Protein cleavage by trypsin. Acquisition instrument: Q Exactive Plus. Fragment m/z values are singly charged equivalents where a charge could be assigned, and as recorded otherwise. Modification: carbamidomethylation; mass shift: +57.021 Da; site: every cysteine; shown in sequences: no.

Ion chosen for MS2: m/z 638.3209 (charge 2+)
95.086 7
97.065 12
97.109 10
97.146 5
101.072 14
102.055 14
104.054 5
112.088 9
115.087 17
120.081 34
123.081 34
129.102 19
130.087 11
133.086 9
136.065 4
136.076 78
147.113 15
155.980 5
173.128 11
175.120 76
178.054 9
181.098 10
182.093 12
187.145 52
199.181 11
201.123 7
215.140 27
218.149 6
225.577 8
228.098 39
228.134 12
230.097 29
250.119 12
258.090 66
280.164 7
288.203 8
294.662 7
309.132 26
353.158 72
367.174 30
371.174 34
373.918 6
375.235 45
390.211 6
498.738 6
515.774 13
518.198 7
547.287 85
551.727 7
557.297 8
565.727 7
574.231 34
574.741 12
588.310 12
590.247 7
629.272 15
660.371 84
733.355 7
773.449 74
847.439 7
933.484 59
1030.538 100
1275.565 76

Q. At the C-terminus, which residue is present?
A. Arginine [R].

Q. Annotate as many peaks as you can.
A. 175.12: y1 | 288.20: y2 | 375.24: y3 | 547.29: y5 | 660.37: y6 | 773.45: y7 | 933.48: y8 | 1030.54: y9 | 515.77: y9^2 | 557.30: y10-18^2 | 228.10: b3-18 | 371.17: internal PCL | 112.09: Imm-R-17

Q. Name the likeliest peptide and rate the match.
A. GSTPCLIGDSIR (99%)

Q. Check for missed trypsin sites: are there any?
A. No missed cleavages.

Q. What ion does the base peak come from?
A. Ion: y9. m/z: 1030.538. Corresponds to the last 9 residues (PCLIGDSIR), charge 1+.

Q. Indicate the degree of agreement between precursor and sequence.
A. Calculated m/z 638.3217 implies an error of -1.3 ppm.